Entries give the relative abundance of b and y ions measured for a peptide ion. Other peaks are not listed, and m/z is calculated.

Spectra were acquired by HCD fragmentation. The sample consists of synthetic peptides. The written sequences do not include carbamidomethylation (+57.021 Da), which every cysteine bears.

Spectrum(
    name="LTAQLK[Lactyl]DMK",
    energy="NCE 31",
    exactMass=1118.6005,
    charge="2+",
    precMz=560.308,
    peaks={147.1128: (369, "y1"), 215.1390: (1000, "b2"), 278.1533: (136, "y2"), 286.1761: (17, "b3"), 297.1518: (27, "y4(2+)"), 393.1802: (102, "y3"), 414.2347: (38, "b4"), 487.2548: (52, "b8(2+)"), 503.7655: (21, "y8(2+)"), 527.3188: (9, "b5"), 593.2963: (103, "y4"), 706.3804: (319, "y5"), 834.4390: (142, "y6"), 905.4761: (396, "y7"), 973.5023: (7, "b8"), 1006.5237: (201, "y8")}
)

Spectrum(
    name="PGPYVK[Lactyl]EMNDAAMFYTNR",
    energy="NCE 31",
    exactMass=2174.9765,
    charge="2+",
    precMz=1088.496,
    peaks={155.0815: (73, "b2"), 175.1190: (71, "y1"), 252.1343: (29, "b3"), 289.1619: (19, "y2"), 390.2096: (41, "y3"), 415.1976: (78, "b4"), 514.2660: (105, "b5"), 553.2729: (57, "y4"), 602.2712: (14, "b10(2+)"), 700.3413: (43, "y5"), 714.3821: (91, "b6"), 812.3627: (5, "b14(2+)"), 831.3818: (35, "y6"), 831.8661: (20, "y13(2+)"), 843.4247: (37, "b7"), 881.4004: (3, "y14(2+)"), 902.4189: (32, "y7"), 962.9320: (5, "y15(2+)"), 973.4560: (56, "y8"), 974.4652: (72, "b8"), 1011.4584: (20, "y16(2+)"), 1039.9691: (6, "y17(2+)"), 1088.4829: (1000, "y9"), 1088.5081: (1000, "b9"), 1202.5259: (41, "y10"), 1203.5350: (45, "b10"), 1274.5721: (2, "b11"), 1333.5664: (45, "y11"), 1345.6093: (15, "b12"), 1462.6090: (76, "y12"), 1476.6498: (6, "b13"), 1623.7181: (2, "b14"), 1662.7251: (74, "y13"), 1761.7935: (31, "y14"), 1924.8568: (8, "y15")}
)

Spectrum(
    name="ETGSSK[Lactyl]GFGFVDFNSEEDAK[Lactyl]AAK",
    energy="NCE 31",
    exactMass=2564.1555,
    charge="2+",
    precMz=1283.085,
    peaks={147.1128: (247, "y1"), 218.1499: (275, "y2"), 231.0975: (48, "b2"), 288.1190: (17, "b3"), 289.1870: (858, "y3"), 375.1510: (66, "b4"), 489.3031: (348, "y4"), 560.3402: (684, "y5"), 662.2991: (198, "b6"), 675.3672: (438, "y6"), 719.3206: (27, "b7"), 804.4098: (235, "y7"), 850.3941: (41, "y15(2+)"), 866.3890: (308, "b8"), 1020.4844: (360, "y9"), 1052.4971: (436, "y18(2+)"), 1070.4789: (31, "b10"), 1134.5273: (299, "y10"), 1139.5292: (26, "y20(2+)"), 1169.5474: (20, "b11"), 1281.5957: (323, "y11"), 1396.6227: (1000, "y12"), 1431.6427: (27, "b13"), 1495.6910: (520, "y13"), 1642.7595: (53, "y14"), 1699.7810: (345, "y15"), 1846.8494: (182, "y16"), 1903.8708: (191, "y17")}
)

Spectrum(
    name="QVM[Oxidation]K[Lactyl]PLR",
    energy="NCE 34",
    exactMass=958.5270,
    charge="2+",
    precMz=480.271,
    peaks={175.1190: (777, "y1"), 228.1343: (42, "b2"), 288.2030: (125, "y2"), 385.2558: (1000, "y3"), 585.3719: (288, "y4")}
)

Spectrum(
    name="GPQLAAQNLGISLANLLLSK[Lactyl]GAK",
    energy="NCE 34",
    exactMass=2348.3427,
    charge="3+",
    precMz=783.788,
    peaks={147.1128: (400, "y1"), 155.0815: (244, "b2"), 218.1499: (302, "y2"), 275.1714: (480, "y3"), 283.1401: (405, "b3"), 396.2242: (245, "b4"), 467.2613: (356, "b5"), 475.2875: (379, "y4"), 538.2984: (255, "b6"), 562.3195: (841, "y5"), 666.3569: (220, "b7"), 675.4036: (1000, "y6"), 788.4876: (941, "y7"), 893.4839: (147, "b9"), 950.5054: (152, "b10"), 1015.6146: (519, "y9"), 1086.6517: (386, "y10"), 1199.7358: (180, "y11"), 1286.7678: (176, "y12")}
)